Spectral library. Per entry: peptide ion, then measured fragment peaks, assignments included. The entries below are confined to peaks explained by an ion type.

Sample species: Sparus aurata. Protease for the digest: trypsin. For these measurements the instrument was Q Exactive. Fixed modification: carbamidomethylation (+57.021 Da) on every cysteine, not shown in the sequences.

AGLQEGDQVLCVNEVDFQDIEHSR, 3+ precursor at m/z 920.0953
242.15 | 65 b3
244.09 | 42 int. DQ
258.11 | 33 int. QE
262.15 | 38 y2
301.11 | 30 int. GDQ
343.16 | 29 int. DQV
370.21 | 27 b4
399.21 | 28 y3
528.25 | 66 y4
641.33 | 55 y5
756.36 | 30 y6
884.41 | 34 y7
1031.48 | 53 y8
1146.51 | 100 y9
1245.58 | 38 y10
1374.62 | 35 y11
1488.66 | 74 y12
1587.73 | 38 y13
1747.75 | 25 y14
1748.77 | 42 y14 isotope
1860.83 | 28 y15
Posterior probability: 99%

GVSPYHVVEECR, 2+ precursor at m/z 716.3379
110.07 | 100 H immonium
129.10 | 63 a2
136.07 | 27 Y immonium
157.10 | 21 b2
175.12 | 46 y1
335.15 | 24 y2
464.72 | 25 y7(2+)
594.77 | 17 y9(2+)
638.29 | 22 y10(2+)
692.30 | 37 y5
791.37 | 29 y6
928.42 | 21 y7
Posterior probability: 99%